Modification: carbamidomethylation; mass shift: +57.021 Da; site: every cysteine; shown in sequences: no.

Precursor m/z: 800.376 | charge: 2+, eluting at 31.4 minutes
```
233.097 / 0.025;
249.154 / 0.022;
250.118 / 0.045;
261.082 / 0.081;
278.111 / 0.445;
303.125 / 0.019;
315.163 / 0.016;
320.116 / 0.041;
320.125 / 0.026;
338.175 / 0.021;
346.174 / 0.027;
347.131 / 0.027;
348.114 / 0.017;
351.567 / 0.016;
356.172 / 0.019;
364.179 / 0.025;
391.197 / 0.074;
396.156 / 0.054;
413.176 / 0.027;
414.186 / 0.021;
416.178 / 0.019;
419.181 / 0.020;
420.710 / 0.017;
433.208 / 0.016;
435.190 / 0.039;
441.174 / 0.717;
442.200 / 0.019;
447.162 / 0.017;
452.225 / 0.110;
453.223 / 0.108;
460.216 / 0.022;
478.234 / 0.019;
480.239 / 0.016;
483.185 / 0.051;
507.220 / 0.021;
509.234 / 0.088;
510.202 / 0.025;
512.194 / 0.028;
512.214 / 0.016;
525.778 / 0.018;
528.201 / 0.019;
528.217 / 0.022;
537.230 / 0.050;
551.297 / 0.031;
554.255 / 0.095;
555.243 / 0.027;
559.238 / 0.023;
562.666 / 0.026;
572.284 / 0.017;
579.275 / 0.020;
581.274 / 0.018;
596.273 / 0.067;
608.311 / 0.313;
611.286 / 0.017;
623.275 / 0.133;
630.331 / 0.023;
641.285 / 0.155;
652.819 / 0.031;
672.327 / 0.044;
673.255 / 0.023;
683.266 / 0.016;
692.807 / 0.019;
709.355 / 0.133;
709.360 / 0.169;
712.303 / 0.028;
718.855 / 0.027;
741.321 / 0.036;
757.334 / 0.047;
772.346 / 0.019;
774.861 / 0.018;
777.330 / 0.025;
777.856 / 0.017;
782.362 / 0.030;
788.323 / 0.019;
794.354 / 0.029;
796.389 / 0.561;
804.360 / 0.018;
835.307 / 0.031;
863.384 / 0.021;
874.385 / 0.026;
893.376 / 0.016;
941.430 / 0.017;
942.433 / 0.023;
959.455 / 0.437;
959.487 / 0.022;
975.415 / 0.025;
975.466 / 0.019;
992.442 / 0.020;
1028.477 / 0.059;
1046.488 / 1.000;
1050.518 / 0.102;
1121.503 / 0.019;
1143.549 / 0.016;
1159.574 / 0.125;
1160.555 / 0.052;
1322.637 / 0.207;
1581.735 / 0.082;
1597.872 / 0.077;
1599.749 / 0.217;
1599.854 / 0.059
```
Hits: {"YNYLSYSTGVNYR": "very high, 99%"}
Molecular formula: C73H102N18O23; Calculated mass: 1598.7365 Da; Matched intensity: 71%; Cleavages seen: 10 of 12; Observed mass: 1598.737 Da; Specificity: one end was not made by the enzyme; Residues the ladder does not order: N11-R13
Assignments: y9 1046.488, b3 441.174, y7 796.389, b2 278.111, y8 959.455, y5 608.311, p 1599.749, y11 1322.637, y6 709.360, b5 641.285, b5-H2O 623.275, y10 1159.574, y3 452.225, b4 554.255, b2-NH3 261.082, internal NYL 391.197, y9-H2O 1028.477, b4-NH3 537.230, a2 250.118, y3-NH3 435.190, y11-H2O^2 652.819, y4 551.297, y6-H2O^2 346.174, a3 413.176, y12^2 718.855, b8-NH3 975.415, y8-NH3 942.433, b8 992.442, b6 804.360, y8-H2O 941.430, y8^2 480.239

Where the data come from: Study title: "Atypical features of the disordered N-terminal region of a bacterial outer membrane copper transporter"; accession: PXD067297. Organism(s): Caulobacter vibrioides NA1000. Experimental condition: strain: NA1000; medium: PYE. enzyme=trypsin. The spectra were recorded on timsTOF Pro.